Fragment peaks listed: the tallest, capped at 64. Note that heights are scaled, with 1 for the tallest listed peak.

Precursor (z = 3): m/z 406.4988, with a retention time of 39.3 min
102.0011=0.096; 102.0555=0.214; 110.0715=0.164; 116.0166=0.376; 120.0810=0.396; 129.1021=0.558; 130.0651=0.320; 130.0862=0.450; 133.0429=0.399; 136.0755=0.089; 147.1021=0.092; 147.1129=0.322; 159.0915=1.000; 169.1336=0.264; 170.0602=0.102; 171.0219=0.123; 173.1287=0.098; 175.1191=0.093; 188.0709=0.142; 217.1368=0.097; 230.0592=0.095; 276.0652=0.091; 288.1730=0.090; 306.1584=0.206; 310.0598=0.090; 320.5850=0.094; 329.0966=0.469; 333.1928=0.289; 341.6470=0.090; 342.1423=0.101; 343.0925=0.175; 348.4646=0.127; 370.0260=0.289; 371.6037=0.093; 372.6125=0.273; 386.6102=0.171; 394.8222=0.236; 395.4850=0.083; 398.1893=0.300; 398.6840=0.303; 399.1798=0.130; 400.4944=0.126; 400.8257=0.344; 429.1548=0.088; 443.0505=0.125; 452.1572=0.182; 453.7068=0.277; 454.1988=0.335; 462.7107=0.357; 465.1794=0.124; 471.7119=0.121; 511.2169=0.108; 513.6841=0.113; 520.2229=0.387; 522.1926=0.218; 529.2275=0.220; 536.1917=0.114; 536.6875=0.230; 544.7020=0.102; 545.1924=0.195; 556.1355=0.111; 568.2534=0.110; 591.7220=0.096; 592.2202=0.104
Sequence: C[Carbamidomethyl]DELESLWK, carrying a calcium ion in place of two protons (+37.947 Da) at an undetermined site
Est. probability: 90%
Next best: none close
Protein: Integrin beta (ITB1, C0HBK5) | Measured neutral mass: 1216.475 Da
Peak identities:
102.0555	E immonium
129.1021	y1-H2O+
130.0862	y1-NH3+
133.0429	a1+
147.1129	y1+
159.0915	W immonium
276.0652	b2+
333.1928	y2+
400.4944	p-H2O+++
400.8257	p-NH3+++
443.0505	b3+
462.7107	y7-H2O++
471.7119	y7++
520.2229	y8-H2O++
529.2275	y8++
556.1355	b4+

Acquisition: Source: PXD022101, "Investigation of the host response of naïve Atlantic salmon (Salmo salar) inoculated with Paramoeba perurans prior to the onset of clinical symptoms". Species: Salmo salar. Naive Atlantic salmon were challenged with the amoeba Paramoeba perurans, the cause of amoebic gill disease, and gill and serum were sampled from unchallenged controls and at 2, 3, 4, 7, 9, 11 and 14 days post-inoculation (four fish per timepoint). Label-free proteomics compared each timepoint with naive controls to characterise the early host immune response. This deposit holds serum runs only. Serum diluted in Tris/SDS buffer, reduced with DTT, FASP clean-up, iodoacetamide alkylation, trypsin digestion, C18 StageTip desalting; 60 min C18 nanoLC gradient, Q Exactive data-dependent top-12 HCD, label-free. The proteins had been digested by trypsin. Acquired on Q Exactive with HCD.